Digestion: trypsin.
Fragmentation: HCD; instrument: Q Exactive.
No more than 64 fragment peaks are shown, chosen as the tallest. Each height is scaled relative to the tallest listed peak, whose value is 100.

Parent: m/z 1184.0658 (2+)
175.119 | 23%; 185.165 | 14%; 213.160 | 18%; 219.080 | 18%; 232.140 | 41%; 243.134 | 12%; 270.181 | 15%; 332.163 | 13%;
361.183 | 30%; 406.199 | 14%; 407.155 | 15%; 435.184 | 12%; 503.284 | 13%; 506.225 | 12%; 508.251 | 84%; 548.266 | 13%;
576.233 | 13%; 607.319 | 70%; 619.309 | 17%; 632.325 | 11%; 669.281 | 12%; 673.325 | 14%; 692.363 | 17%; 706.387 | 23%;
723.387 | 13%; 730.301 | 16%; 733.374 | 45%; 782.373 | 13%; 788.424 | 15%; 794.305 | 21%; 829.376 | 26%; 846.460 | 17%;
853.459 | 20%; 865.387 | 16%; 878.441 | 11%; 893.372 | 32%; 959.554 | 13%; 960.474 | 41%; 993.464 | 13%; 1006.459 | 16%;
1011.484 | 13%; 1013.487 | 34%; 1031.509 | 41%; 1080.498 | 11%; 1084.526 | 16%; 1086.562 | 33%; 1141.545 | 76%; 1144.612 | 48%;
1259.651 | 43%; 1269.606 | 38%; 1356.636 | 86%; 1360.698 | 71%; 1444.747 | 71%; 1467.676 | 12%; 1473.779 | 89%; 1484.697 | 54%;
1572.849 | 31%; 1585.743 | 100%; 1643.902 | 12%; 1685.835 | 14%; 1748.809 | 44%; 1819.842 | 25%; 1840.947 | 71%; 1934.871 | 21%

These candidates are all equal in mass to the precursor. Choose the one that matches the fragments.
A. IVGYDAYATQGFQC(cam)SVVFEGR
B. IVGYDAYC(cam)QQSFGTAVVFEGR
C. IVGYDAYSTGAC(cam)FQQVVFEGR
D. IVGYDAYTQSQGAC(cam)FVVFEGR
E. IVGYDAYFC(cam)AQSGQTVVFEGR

D. Count the b and y ions that match: 15 for A, 15 for B, 16 for C, 23 for D and 15 for E.

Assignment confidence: 90%
Assignments: 1585.743 is y14, 1356.636 is y12, 508.251 is y4, 1141.545 is y10, 607.319 is y5, 1484.697 is y13, 1748.809 is y15, 232.140 is y2, 1269.606 is y11, 1013.487 is y8, 361.183 is y3, 1819.842 is y16, 706.387 is y6, 175.119 is y1, 1934.871 is y17, 853.459 is y7, 213.160 is b2, 619.309 is b6, 1084.526 is y9, 270.181 is b3, 407.155 is internal-GYDA, 185.165 is a2, 993.464 is b9-H2O, 1011.484 is b9, 782.373 is b7, 548.266 is b5, 1467.676 is y13-NH3, 435.184 is internal-VGYD, 1080.498 is b10-H2O